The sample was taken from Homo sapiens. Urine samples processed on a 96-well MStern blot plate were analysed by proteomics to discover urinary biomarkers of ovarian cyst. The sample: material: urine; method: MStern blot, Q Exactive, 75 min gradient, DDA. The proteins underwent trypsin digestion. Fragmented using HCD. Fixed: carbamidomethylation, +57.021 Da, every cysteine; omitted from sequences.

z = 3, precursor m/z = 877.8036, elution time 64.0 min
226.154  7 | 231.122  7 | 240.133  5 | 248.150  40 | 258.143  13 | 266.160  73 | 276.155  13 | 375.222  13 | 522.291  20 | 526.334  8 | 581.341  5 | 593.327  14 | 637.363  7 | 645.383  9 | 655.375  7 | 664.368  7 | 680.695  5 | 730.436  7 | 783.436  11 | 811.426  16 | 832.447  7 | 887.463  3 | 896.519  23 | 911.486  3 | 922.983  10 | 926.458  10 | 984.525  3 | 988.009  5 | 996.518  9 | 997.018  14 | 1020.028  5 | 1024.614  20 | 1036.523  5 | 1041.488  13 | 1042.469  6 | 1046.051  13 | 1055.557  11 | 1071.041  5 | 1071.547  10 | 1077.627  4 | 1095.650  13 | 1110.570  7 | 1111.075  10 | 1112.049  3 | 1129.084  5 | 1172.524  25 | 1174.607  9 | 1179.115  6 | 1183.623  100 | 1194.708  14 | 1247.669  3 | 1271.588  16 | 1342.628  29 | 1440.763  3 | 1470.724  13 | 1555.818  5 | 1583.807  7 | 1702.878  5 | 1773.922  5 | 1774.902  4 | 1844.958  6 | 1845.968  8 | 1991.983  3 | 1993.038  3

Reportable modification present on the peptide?
Modifications to report: none.

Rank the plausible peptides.
HKPKATKEQLKAVMDDFAAFVEK (confident)

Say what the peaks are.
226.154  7 int(KP) | 231.122  7 none | 240.133  5 none | 248.150  40 b2-H2O+ | 258.143  13 y2-H2O+ | 266.160  73 b2+ | 276.155  13 y2+ | 375.222  13 y3+ | 522.291  20 y4+ | 526.334  8 int(PKATK) | 581.341  5 b10++ | 593.327  14 y5+ | 637.363  7 none | 645.383  9 b11++ | 655.375  7 int(PKATKE) | 664.368  7 y6+ | 680.695  5 none | 730.436  7 b13++ | 783.436  11 none | 811.426  16 y7+ | 832.447  7 none | 887.463  3 none | 896.519  23 none | 911.486  3 none | 922.983  10 none | 926.458  10 y8+ | 984.525  3 b17++ | 988.009  5 none | 996.518  9 none | 997.018  14 none | 1020.028  5 b18++ | 1024.614  20 none | 1036.523  5 none | 1041.488  13 y9+ | 1042.469  6 none | 1046.051  13 none | 1055.557  11 b19++ | 1071.041  5 y19++ | 1071.547  10 y19++ iso1 | 1077.627  4 none | 1095.650  13 none | 1110.570  7 none | 1111.075  10 none | 1112.049  3 none | 1129.084  5 b20++ | 1172.524  25 y10+ | 1174.607  9 y21-H2O++ | 1179.115  6 none | 1183.623  100 y21++ | 1194.708  14 none | 1247.669  3 y22++ | 1271.588  16 y11+ | 1342.628  29 y12+ | 1440.763  3 none | 1470.724  13 y13+ | 1555.818  5 none | 1583.807  7 y14+ | 1702.878  5 none | 1773.922  5 none | 1774.902  4 none | 1844.958  6 none | 1845.968  8 none | 1991.983  3 none | 1993.038  3 none

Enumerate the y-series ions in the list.
y2, y3, y4, y5, y6, y7, y8, y9, y10, y11, y12, y13, y14, y19, y21 and y22.